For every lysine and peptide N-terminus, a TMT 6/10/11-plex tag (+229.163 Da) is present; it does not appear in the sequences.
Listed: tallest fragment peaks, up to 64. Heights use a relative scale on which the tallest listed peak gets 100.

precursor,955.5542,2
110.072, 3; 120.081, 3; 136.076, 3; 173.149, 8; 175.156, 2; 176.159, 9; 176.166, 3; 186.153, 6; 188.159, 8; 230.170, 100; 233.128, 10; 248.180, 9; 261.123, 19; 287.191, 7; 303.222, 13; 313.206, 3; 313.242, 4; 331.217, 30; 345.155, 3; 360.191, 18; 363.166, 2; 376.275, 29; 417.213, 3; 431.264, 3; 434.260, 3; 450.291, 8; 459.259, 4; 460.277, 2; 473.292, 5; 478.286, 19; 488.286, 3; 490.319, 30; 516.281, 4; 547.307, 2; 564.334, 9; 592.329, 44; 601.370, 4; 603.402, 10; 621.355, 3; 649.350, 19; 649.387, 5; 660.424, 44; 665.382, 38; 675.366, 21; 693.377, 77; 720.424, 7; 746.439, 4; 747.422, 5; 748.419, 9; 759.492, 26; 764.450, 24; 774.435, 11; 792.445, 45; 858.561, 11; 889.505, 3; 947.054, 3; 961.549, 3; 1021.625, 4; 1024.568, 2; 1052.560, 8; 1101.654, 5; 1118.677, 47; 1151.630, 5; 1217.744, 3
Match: TFNTVPYVVGLNK - 99%
Chemical formula: C84[13C]8H146N18[15N]2O23
Theoretical neutral mass: 1909.1079 Da
Bond coverage: 12 of 12
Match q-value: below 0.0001
Protein: Carboxylic ester hydrolase (LOC100050685, A0A9L0SFT5)
Location: 327-339
Observed mass: 1909.094 Da
Fragment assignments:
110.072, 3 unassigned; 120.081, 3 imm F; 136.076, 3 imm Y; 173.149, 8 unassigned; 175.156, 2 unassigned; 176.159, 9 unassigned; 176.166, 3 unassigned; 186.153, 6 unassigned; 188.159, 8 unassigned; 230.170, 100 intact tag; 233.128, 10 int. PY-CO; 248.180, 9 unassigned; 261.123, 19 int. PY; 287.191, 7 unassigned; 303.222, 13 a1; 313.206, 3 unassigned; 313.242, 4 unassigned; 331.217, 30 b1; 345.155, 3 int. FNT-H2O; 360.191, 18 int. VPY; 363.166, 2 int. FNT; 376.275, 29 y1; 417.213, 3 unassigned; 431.264, 3 unassigned; 434.260, 3 unassigned; 450.291, 8 a2; 459.259, 4 int. VPYV; 460.277, 2 b2-H2O; 473.292, 5 y2-NH3; 478.286, 19 b2; 488.286, 3 unassigned; 490.319, 30 y2; 516.281, 4 int. PYVVG; 547.307, 2 unassigned; 564.334, 9 a3; 592.329, 44 b3; 601.370, 4 unassigned; 603.402, 10 y3; 621.355, 3 unassigned; 649.350, 19 unassigned; 649.387, 5 unassigned; 660.424, 44 y4; 665.382, 38 a4; 675.366, 21 b4-H2O; 693.377, 77 b4; 720.424, 7 unassigned; 746.439, 4 unassigned; 747.422, 5 unassigned; 748.419, 9 unassigned; 759.492, 26 y5; 764.450, 24 a5; 774.435, 11 b5-H2O; 792.445, 45 b5; 858.561, 11 y6; 889.505, 3 b6; 947.054, 3 prec-NH3++; 961.549, 3 unassigned; 1021.625, 4 y7; 1024.568, 2 a7; 1052.560, 8 b7; 1101.654, 5 y8-NH3; 1118.677, 47 y8; 1151.630, 5 b8; 1217.744, 3 y9

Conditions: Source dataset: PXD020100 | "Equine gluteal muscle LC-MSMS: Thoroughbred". Taxon: Equus caballus. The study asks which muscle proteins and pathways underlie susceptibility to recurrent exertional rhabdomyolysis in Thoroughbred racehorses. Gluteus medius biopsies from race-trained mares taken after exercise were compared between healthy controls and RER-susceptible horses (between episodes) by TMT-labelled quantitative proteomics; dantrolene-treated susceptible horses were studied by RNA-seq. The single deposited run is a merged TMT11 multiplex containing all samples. The sample: strain: Thoroughbred; material: gluteus medius muscle; mixed groups: 5 RER-susceptible and 5 control horses in one TMT11 multiplex. Proteolytic enzyme: trypsin. Spectra from Q Exactive HF.